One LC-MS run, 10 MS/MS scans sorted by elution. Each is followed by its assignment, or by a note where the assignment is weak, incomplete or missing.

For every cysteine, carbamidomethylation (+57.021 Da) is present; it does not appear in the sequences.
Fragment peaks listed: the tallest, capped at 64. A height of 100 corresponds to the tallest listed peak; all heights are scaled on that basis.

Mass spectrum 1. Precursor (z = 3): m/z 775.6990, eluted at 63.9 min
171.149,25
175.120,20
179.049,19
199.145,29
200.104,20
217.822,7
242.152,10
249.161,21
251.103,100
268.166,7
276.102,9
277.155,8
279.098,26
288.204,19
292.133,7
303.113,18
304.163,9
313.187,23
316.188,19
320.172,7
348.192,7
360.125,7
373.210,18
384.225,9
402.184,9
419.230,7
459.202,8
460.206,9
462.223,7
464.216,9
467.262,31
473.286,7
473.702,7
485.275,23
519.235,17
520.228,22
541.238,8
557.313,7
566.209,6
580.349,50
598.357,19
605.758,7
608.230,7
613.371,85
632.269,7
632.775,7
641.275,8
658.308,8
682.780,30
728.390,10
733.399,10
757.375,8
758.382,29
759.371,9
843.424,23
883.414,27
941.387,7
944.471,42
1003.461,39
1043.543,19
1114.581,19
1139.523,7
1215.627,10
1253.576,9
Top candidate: DYEESKGHYTAVTDDPEVIR isolated at M+1 (confident, 99%)
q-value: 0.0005
Precursor neutral mass: 2324.075 Da (M+1 peak)
Marked peaks:
y1: 175.120
y2: 288.204
y5: 613.371
y7: 843.424
y8: 944.471
y9: 1043.543
y10: 1114.581
y11: 1215.627
y13^2: 758.382
b2: 279.098
b8^2: 473.702
b10^2: 605.758
b11^2: 641.275
b11-H2O^2: 632.269
a2: 251.103
int. TAVT: 373.210
int. GHYT: 459.202
b11-H2O^2+i: 632.775

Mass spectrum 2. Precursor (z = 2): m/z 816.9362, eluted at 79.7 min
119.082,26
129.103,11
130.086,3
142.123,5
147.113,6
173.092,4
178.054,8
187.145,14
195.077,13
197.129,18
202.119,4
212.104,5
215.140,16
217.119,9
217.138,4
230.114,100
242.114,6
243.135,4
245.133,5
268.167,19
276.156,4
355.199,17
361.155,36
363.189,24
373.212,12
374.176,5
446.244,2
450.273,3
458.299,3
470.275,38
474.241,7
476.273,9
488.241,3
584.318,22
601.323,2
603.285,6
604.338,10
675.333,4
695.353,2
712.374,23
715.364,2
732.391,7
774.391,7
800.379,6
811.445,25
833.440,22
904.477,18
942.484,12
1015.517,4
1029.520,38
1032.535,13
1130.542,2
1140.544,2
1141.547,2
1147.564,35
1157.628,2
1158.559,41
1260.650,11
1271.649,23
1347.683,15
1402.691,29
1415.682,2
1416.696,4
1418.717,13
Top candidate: ITASLDQATQQLSEK (likely, 75%); else anything else (unlikely, 25%)
Precursor neutral mass: 1631.858 Da
Marked peaks:
y1: 147.113
y2: 276.156
y3: 363.189
y4: 476.273
y5: 604.338
y6: 732.391
y7: 833.440
y8: 904.477
y9: 1032.535
y10: 1147.564
y11: 1260.650
y12: 1347.683
y13: 1418.717
b2: 215.140
b4: 373.212
b6: 601.323
b10: 1029.520
y1-H2O: 129.103
y1-NH3: 130.086
y6-NH3: 715.364
y9-NH3: 1015.517
y10-NH3: 1130.542
b2-H2O: 197.129
b3-H2O: 268.167
b4-H2O: 355.199
a2: 187.145

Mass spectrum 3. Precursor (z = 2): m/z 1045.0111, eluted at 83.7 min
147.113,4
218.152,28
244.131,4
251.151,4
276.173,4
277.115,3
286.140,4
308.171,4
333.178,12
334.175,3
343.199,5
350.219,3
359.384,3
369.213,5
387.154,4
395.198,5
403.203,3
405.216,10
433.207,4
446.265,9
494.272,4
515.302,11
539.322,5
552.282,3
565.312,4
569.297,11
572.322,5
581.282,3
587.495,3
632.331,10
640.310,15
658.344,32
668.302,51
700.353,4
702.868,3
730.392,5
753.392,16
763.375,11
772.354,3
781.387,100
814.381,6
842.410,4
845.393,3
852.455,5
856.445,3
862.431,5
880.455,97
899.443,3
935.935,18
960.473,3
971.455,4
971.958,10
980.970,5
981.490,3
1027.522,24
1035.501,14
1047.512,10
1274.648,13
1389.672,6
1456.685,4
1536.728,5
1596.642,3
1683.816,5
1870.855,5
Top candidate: FKEFFDNLSGRDGEIDAK isolated at M+1 (confident, 99%)
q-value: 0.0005
Precursor neutral mass: 2088.008 Da (M+1 peak)
Marked peaks:
y1: 147.113
y2: 218.152
y3: 333.178
y4: 446.265
y6: 632.331
y9: 960.473
y10: 1047.512
y12: 1274.648
y13: 1389.672
y14: 1536.728
y15: 1683.816
y15^2: 842.410
b2: 276.173
b3: 405.216
b4: 552.282
b6: 814.381
b12: 1456.685
b16: 1870.855
b16^2: 935.935
b17^2: 971.455
prec-H2O^2: 1035.501
b17^2+i: 971.958

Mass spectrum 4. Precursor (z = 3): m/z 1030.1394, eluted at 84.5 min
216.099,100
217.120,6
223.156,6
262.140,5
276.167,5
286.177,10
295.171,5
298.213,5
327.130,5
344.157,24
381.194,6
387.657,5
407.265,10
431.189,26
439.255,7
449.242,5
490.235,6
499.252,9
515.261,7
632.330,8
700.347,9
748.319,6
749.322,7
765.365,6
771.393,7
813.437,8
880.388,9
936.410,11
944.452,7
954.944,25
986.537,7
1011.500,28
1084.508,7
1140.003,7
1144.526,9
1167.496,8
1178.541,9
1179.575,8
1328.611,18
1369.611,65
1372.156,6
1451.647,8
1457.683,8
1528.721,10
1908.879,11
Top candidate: SQQSPTYQGSNPPWAANQDPYHGALEDK isolated at M+2 (likely, 80%); else SQQSPTYQGSN(deam)PPWAANQDPYHGALEDK isolated at M+1 (unlikely, 10%)
Precursor neutral mass: 3087.396 Da (M+2 peak)
Marked peaks, assuming the first:
y2: 262.140
y6: 632.330
y9^2: 515.261
y10: 1144.526
y13: 1457.683
y14: 1528.721
y17: 1908.879
y17^2: 954.944
y24^2: 1328.611
b2: 216.099
b3: 344.157
b4: 431.189
y9-H2O: 1011.500
y12-NH3: 1369.611
b3-NH3: 327.130
int. PPW: 381.194
int. PTYQ: 490.235

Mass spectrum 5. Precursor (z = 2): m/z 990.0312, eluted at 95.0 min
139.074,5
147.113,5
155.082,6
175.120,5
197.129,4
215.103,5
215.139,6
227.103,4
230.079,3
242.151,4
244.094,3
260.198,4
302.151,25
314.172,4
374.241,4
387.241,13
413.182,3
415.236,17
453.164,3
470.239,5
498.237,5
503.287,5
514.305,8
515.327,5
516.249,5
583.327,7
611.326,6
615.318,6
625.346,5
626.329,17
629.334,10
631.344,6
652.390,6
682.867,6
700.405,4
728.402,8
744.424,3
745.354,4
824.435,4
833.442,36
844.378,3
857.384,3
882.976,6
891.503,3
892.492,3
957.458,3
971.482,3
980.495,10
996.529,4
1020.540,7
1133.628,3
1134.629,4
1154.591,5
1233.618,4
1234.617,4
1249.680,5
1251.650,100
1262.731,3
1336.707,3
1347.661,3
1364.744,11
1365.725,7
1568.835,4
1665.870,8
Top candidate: VDVPGFLPGTSQEHGGIIR (confident, 99%)
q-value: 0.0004
Precursor neutral mass: 1978.048 Da
Marked peaks:
y1: 175.120
y5: 515.327
y6: 652.390
y9: 996.529
y11: 1154.591
y12: 1251.650
y12^2: 626.329
y13: 1364.744
y13^2: 682.867
y15: 1568.835
y16: 1665.870
y16^2: 833.442
y17^2: 882.976
b2: 215.103
b3: 314.172
b6: 615.318
b7: 728.402
y12-H2O: 1233.618
y12-NH3: 1234.617
y16-H2O^2: 824.435
a7: 700.405
int. PG: 155.082
int. VP: 197.129
int. PGF: 302.151
int. PGFL: 415.236

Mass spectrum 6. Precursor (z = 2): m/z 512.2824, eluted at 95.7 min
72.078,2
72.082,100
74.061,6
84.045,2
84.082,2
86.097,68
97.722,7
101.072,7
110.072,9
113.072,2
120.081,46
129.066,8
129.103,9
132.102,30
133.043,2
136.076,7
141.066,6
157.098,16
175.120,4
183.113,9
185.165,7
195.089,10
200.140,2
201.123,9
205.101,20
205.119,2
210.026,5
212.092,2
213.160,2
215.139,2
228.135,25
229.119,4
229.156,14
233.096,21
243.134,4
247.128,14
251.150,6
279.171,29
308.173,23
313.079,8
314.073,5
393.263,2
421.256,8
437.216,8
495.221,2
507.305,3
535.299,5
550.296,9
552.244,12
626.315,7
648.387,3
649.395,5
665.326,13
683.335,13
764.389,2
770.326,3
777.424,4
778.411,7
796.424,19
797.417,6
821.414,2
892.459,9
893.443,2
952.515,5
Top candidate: AGVLGHLEDL (confident, 99%)
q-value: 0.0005
Precursor neutral mass: 1022.550 Da
Marked peaks:
y1: 132.102
y2: 247.128
y5: 626.315
y6: 683.335
y7: 796.424
y9: 952.515
b2: 129.066
b3: 228.135
b6: 535.299
b7: 648.387
b8: 777.424
b9: 892.459
y2-H2O: 229.119
y6-H2O: 665.326
y7-H2O: 778.411
a2: 101.072
a3: 200.140
a6: 507.305
int. GV-CO: 129.103
int. GV: 157.098
int. VL-CO: 185.165
int. GH: 195.089
int. VL: 213.160
int. LE-CO: 215.139
int. LE: 243.134
int. HL: 251.150
int. LGH: 308.173
int. LGHL: 421.256
int. GHLE: 437.216
int. HLED: 495.221
imm(V): 72.082
imm(E-H2O): 84.045
imm(L/I): 86.097
imm(H): 110.072

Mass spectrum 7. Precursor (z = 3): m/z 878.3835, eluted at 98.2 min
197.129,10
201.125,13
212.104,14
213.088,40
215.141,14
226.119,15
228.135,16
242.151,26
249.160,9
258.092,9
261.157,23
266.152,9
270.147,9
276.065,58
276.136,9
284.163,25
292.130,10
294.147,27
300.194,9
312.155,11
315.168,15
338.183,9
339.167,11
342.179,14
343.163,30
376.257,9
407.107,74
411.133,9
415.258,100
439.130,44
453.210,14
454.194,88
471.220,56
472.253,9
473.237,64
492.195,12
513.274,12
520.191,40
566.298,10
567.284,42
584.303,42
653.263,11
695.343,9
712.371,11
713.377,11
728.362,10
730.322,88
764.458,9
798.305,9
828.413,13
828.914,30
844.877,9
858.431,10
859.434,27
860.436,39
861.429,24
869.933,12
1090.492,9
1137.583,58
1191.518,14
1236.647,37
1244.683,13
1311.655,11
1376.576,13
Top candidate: CDYLTYQPDVGQTSCLPCPDNK isolated at M+2 (probable, 85%); else anything else (unlikely, 15%)
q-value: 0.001
Precursor neutral mass: 2632.129 Da (M+2 peak)
Marked peaks:
y2: 261.157
y4: 473.237
y6: 730.322
y10: 1191.518
b2: 276.065
b3: 439.130
b5: 653.263
a3: 411.133
int. PDV: 312.155

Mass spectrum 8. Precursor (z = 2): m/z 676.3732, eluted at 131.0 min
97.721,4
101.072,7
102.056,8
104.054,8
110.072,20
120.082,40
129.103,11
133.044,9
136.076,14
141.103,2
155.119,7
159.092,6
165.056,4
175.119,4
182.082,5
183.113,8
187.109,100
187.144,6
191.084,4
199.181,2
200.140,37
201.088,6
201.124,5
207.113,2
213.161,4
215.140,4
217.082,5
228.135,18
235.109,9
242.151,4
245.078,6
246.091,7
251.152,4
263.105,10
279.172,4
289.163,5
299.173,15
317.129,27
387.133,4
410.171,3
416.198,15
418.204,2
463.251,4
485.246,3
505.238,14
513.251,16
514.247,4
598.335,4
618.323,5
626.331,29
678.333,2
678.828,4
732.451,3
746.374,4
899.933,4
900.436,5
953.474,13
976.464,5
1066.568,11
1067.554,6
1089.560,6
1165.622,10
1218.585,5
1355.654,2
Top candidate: DFLHLPTEIVPA (confident, 98%)
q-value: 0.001
Precursor neutral mass: 1350.732 Da
Marked peaks:
y2: 187.109
b2: 263.105
b4: 513.251
b5: 626.331
b8: 953.474
b9: 1066.568
b10: 1165.622
a2: 235.109
a5: 598.335
int. IV: 213.161
int. LH: 251.152
imm(E): 102.056
imm(H): 110.072
imm(F): 120.082

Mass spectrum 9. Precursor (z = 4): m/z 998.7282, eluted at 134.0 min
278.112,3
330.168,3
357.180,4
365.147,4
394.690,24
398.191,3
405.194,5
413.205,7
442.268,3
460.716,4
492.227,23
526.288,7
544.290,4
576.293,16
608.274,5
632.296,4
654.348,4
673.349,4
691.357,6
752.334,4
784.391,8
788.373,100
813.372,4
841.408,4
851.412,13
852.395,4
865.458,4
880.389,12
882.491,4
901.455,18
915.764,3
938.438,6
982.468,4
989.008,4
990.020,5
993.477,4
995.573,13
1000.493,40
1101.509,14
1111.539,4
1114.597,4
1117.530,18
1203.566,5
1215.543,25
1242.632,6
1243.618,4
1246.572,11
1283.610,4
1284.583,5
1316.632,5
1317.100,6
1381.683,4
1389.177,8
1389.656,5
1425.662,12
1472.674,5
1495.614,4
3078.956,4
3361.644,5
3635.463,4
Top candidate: HEPQPYVSYNPICSNDFDKLLNLESELPDNWTR isolated at M+1 (probable, 85%); else anything else (unlikely, 15%)
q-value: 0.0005
Precursor neutral mass: 3990.884 Da (M+1 peak)
Marked peaks:
y4: 576.293
y6: 788.373
y6^2: 394.690
y7: 901.455
y9: 1117.530
y10: 1246.572
y20^2: 1203.566
y21^2: 1283.610
b4: 492.227
b6: 752.334
b7: 851.412
b8: 938.438
b9: 1101.509
b10: 1215.543
b10^2: 608.274
b12: 1425.662
b22^2: 1316.632
b23^3: 915.764
b8-H2O^2: 460.716
b25-NH3^2: 1472.674
int. YN: 278.112
int. LES: 330.168
int. NLE: 357.180
int. SYN: 365.147

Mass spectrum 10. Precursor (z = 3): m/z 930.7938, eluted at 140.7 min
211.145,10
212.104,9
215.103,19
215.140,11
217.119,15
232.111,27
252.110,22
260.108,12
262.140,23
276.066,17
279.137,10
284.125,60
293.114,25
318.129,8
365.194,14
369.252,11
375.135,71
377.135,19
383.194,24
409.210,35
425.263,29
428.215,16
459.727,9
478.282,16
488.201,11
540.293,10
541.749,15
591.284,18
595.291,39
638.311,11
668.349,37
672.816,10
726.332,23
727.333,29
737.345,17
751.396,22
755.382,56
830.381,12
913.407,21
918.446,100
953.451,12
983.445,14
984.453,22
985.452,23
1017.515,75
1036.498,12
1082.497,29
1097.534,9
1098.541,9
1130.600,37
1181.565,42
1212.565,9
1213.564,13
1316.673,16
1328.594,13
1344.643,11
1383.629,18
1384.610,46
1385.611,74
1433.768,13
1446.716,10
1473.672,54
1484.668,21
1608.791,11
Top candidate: HNILCISDEVYEWLVYSGADHIR isolated at M+1 (confident, 99%)
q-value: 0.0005
Precursor neutral mass: 2789.360 Da (M+1 peak)
Marked peaks:
y3: 425.263
y4: 540.293
y6: 668.349
y7: 755.382
y8: 918.446
y8^2: 459.727
y9: 1017.515
y10: 1130.600
y11: 1316.673
y13: 1608.791
b2: 252.110
b3: 365.194
b4: 478.282
b5: 638.311
b6: 751.396
b8: 953.451
b9: 1082.497
b9^2: 541.749
b10: 1181.565
b10^2: 591.284
b11: 1344.643
b11^2: 672.816
b12: 1473.672
b12^2: 737.345
b13^2: 830.381
int. YE: 293.114

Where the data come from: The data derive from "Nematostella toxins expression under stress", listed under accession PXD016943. The biological material was derived from Nematostella vectensis. Three female polyps per tube frozen in liquid nitrogen, lysed in 8 M urea/400 mM ammonium bicarbonate, centrifuged, BCA assay; 10 µg protein analysed by LC-MS/MS on Q Exactive Plus, label-free quantification, technical triplicates. Conditions of this sample: material: whole polyps (3 females pooled); strain: North Carolina population; treatment: control (20 °C, normal conditions). The protease here was trypsin. Fragmented by HCD.